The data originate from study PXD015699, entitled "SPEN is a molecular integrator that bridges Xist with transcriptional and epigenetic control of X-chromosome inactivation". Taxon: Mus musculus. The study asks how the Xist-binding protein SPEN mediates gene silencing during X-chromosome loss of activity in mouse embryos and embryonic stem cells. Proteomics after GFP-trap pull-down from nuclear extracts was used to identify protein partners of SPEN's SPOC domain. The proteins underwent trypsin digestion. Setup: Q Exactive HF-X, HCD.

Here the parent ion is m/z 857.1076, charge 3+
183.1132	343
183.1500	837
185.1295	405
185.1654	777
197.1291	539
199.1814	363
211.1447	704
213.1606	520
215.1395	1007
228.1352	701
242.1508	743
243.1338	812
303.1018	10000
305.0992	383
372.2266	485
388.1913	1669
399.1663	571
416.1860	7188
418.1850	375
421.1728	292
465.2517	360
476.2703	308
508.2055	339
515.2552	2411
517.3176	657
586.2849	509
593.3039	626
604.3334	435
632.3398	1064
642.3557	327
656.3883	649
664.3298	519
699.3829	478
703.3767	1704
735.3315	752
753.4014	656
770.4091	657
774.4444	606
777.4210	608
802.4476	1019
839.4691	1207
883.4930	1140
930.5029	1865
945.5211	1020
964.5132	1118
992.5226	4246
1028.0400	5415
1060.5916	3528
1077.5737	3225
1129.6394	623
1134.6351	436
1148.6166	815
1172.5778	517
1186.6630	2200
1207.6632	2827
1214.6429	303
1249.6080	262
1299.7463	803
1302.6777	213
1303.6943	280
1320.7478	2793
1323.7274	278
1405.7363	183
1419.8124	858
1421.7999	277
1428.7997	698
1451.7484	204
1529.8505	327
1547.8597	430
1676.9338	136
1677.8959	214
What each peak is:
372.2266	y4
656.3883	y6
1060.5916	y10
1207.6632	y11
604.3334	y11(2+)
1320.7478	y12
1419.8124	y13
1547.8597	y14
774.4444	y14(2+)
1676.9338	y15
992.5226	y18(2+)
1028.0400	y19(2+)
1077.5737	y20(2+)
303.1018	b2
416.1860	b3
515.2552	b4
586.2849	b5
839.4691	y8-NH3
1529.8505	y14-H2O
388.1913	a3
185.1654	int LV-CO
213.1606	int LV
215.1395	int EL-CO
228.1352	int QV
243.1338	int EL
421.1728	int YEQ
465.2517	int LFGF
508.2055	int SYEQ
Putative peptide: [Acetyl]-MELVAGSYEQVLFGFTVQRGPAK
Assignment confidence: secure, 99%
Formula: C117H181N29O34S | Intensity explained: 66% | Bonds covered: 12 of 22 | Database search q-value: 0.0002 | Taxon: Mus musculus | Precursor neutral mass: 2568.301 Da | Residues the ladder does not order: M1-E2, G6-Y8, G14-V17, Q18-R19, G20-K23